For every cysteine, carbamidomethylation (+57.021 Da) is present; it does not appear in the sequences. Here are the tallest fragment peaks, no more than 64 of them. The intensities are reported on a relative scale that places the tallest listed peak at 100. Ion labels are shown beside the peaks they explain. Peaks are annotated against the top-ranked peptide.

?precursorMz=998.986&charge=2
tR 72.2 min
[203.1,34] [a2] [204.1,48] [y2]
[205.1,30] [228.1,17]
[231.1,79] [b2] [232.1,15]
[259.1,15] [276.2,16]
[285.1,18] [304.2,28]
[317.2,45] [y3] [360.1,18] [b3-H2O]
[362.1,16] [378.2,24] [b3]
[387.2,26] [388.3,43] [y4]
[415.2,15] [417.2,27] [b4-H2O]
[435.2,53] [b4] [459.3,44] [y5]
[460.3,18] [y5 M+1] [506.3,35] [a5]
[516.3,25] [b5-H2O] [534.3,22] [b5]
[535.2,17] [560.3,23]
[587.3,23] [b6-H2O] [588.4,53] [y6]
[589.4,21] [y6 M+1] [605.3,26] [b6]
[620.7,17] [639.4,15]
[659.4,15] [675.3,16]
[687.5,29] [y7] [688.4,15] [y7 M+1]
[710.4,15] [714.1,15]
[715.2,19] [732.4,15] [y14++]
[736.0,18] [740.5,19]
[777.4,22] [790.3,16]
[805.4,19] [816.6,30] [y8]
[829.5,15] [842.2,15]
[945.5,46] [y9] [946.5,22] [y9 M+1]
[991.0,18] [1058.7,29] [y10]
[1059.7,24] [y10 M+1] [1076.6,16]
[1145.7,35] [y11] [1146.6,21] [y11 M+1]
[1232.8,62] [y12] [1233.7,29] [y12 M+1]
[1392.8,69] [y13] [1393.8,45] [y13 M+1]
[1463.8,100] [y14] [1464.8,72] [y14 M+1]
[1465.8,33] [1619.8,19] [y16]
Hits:
#1 TEFGVACSSIEEVEAALGK: very strong
Modifications: only the fixed ones
Formula: C85H137N21O32S
Theoretical neutral mass: 1995.9459 Da
Bonds covered: 16 of 18
Taxon: Trypanosoma brucei
Observed mass: 1995.957 Da

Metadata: Taxon: Trypanosoma brucei. Protein digestion was performed with trypsin. MS2 spectra: HCD, acquired on Orbitrap Fusion Lumos. Fragment tolerance: 0.5 m/z.